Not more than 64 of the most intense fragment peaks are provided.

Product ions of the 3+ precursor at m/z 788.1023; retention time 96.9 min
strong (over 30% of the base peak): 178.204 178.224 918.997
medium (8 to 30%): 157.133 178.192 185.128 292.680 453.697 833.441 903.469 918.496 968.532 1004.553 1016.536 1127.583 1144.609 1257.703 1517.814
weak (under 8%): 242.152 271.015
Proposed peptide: LAATAVGGGFFLLQLANHTGYIK, probability 90%
Error: +0.2 ppm; Intensity explained: 44%; Bond coverage: 6 of 22; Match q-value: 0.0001; Protein match: FUN14 domain-containing protein 2 (FUNDC2, Q9BWH2); Location: 107-129; Precursor neutral mass: 2361.285 Da
Assignments: 157.133 = a2, 185.128 = b2, 903.469 = y8, 918.496 = y17++, 918.997 = y17++ iso1, 1016.536 = y9, 1127.583 = y10-NH3, 1144.609 = y10, 1257.703 = y11

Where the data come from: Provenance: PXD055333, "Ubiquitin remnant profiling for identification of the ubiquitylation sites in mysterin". The material is from Homo sapiens. Recorded for this sample: strain: HEK293T; material: cells; genotype: mysterin RING finger mutant (H4014N) overexpression; extract: K-ε-GG ubiquitin remnant peptide enrichment. The peptides result from digestion with trypsin. Acquired on Orbitrap Fusion Lumos with HCD.